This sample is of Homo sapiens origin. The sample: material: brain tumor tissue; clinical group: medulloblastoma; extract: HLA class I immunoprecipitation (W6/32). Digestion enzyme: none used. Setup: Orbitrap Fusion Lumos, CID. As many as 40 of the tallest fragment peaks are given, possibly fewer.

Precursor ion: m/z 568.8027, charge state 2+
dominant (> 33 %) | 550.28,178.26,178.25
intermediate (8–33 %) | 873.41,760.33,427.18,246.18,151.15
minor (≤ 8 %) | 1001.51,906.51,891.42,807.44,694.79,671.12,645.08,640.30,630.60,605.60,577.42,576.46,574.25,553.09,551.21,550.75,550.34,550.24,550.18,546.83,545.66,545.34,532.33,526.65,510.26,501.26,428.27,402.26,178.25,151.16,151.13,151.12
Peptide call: ETVDFWLKV
How sure: very strong, 99%
PTMs: none | Error: -0.5 ppm | Explained intensity: 29% | Source protein: Endosome/lysosome-associated apoptosis and autophagy regulator family member 2 (ELAPOR2, A8MWY0) | Position in protein: 922-930 | Protein's organism: Homo sapiens | Measured neutral mass: 1135.591 Da | Stretches of unproven order: E1-T2, D4-F5, W6-L7
Peak assignments: y2 +KV at 246.18, y4 +WL at 545.34, y6 +DF at 807.44, y7 +V at 906.51, b7 at 891.42, b8++ +K at 510.26, b4-H2O at 427.18, b5-H2O at 574.25, b6-H2O at 760.33, b7-H2O at 873.41, b8-H2O at 1001.51, b8-H2O++ at 501.26, internal WLK at 428.27